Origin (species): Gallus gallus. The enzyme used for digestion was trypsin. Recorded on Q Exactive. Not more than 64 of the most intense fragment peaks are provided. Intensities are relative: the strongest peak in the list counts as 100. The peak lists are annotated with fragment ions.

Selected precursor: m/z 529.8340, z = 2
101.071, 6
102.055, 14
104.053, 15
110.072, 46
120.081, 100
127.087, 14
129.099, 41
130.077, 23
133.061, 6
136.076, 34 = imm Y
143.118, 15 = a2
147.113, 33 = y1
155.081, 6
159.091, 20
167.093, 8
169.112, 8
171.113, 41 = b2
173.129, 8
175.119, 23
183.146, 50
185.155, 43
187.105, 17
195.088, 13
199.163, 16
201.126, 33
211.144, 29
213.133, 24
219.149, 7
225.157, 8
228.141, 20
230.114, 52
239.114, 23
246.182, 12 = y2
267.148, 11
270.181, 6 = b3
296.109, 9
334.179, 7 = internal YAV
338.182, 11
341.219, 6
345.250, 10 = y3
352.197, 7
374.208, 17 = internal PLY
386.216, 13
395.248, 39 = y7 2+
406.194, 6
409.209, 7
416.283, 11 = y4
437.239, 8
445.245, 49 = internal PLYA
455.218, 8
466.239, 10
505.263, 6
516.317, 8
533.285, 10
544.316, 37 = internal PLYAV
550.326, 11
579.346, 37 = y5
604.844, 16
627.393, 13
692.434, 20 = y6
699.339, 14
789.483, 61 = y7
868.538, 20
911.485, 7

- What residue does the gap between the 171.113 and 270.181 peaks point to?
  Subtraction gives 99.068, which matches the residue mass of valine (V) (99.068).

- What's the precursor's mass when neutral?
  Using (m/z − 1.00728) × 2, the mass is 1057.653 Da.

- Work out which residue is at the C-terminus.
  Lysine (K).

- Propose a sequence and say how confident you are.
  LGVPLYAVVK [secure]

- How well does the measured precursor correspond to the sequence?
  Theoretical m/z 529.8341; mass error -0.1 ppm.

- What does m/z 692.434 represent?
  m/z 692.434 is labelled y6, which refers to the last 6 residues (LYAVVK), charge 1+.